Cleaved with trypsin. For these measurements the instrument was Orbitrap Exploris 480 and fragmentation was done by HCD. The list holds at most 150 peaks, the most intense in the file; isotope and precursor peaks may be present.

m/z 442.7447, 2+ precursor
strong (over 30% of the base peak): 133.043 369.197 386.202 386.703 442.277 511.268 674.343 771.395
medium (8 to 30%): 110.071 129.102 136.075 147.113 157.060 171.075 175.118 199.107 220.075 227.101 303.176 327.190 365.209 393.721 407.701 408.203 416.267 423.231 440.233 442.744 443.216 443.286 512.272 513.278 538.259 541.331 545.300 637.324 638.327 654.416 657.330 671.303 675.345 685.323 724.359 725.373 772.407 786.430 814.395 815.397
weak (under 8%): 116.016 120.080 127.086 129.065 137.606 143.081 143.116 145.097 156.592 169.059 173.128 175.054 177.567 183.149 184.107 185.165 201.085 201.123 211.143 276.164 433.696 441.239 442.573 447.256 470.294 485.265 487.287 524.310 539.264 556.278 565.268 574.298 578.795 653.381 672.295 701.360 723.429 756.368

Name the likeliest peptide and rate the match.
{"LPEEIQR": "almost certain"}

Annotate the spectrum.
175.118  y1
183.149  a2
211.143  b2
303.176  y2
386.202  y6(2+)
386.703  y6(2+)+i
442.744  prec(2+)
545.300  y4
674.343  y5
675.345  y5+i
771.395  y6
Probable co-eluting peptide: C(+57.02)SVDFTR/2 at m/z 442.70, with y2 276.164, y3 423.231, y4 538.259, y5 637.324, y6 724.359